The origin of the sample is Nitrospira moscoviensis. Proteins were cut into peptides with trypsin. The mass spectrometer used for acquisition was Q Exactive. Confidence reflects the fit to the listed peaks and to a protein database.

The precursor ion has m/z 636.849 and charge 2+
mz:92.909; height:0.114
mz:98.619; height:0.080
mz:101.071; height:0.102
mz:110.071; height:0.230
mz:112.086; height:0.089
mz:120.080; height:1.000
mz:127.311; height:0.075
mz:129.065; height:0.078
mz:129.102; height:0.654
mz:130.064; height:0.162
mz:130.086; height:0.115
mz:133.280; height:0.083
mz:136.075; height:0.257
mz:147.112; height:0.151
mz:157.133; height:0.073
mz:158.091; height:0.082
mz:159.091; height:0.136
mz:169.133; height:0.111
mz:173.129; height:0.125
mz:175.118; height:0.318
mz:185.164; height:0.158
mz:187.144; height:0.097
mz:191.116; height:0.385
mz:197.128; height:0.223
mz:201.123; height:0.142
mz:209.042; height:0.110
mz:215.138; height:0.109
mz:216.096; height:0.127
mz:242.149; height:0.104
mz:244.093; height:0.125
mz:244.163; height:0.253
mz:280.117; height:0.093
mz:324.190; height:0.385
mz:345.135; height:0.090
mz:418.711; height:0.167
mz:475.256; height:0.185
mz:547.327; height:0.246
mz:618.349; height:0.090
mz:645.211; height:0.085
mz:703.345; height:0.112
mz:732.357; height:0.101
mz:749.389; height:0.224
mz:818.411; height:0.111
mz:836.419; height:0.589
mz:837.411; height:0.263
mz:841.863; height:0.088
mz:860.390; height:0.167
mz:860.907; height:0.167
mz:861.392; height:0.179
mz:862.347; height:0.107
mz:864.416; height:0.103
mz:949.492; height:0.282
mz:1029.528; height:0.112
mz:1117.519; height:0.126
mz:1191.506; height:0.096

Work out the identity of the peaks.
101.071 is Q immonium; 112.086 is R-17 immonium; 120.080 is F immonium; 129.102 is y1-18; 130.086 is y1-17; 147.112 is y1; 173.129 is LS-28 internal; 197.128 is a2; 201.123 is LS internal; 244.163 is y2; 324.190 is b3; 418.711 is y7^2+; 475.256 is y8^2+; 547.327 is y4; 732.357 is y6-17; 749.389 is y6; 818.411 is y7-18; 836.419 is y7; 949.492 is y8; 1029.528 is b9

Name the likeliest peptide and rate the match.
  [-17.0265]-QIVLSSDRFPK, near certain, 99%

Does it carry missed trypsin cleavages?
1, after R8.

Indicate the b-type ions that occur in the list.
b3 and b9.

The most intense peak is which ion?
mz=120.080; ion=F immonium; description=the immonium ion of phenylalanine